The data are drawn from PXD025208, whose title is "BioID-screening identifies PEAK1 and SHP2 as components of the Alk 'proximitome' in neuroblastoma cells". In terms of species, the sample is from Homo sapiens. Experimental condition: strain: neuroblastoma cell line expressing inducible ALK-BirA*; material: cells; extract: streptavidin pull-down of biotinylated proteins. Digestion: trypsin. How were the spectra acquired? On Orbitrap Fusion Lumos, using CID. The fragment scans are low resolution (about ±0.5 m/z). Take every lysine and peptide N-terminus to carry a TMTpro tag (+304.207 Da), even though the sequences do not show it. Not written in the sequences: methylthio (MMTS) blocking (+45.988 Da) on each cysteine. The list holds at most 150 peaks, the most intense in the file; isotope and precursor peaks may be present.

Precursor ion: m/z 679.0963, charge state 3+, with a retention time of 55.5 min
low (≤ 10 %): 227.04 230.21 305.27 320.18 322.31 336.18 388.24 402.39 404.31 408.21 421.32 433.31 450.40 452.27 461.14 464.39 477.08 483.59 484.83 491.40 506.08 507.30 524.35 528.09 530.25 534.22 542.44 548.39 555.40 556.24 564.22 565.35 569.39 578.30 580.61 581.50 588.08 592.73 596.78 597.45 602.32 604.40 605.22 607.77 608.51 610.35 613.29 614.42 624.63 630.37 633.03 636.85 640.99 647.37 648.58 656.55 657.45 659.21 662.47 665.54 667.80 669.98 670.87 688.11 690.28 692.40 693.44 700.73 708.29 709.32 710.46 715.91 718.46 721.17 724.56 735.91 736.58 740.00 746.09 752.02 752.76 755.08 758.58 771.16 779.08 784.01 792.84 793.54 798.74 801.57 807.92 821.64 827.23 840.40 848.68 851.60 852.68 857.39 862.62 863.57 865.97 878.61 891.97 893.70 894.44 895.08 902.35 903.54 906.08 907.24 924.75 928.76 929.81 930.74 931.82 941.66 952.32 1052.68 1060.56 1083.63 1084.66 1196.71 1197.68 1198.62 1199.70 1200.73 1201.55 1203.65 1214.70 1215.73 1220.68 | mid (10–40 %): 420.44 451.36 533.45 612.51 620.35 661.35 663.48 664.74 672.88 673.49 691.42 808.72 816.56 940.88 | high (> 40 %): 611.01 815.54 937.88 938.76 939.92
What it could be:
- DISAPKPGPLK, 0.99
Elemental formula: C75[13C]21H162N16[15N]6O24
Calculated mass: 2034.2659 Da
Bond coverage: 8 of 10
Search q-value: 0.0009
From protein: Cytoskeleton-associated protein 5 (CKAP5, Q14008)
Protein positions: 534-544
Protein's organism: Homo sapiens
Observed mass: 2034.267 Da
Peaks accounted for: y1 (451.36); y1 M+1 (452.27); b2 (533.45); b6^2+ (611.01); b3 (620.35); y3 (661.35); y3 M+1 (662.47); a4 (663.48); y7^2+ (672.88); b8^2+ (688.11); b4 (691.42); b4 M+1 (692.40); y4 (718.46); y9^2+ (752.02); y10^2+ (808.72); y5 (815.54); y5 M+1 (816.56); b6 (1220.68)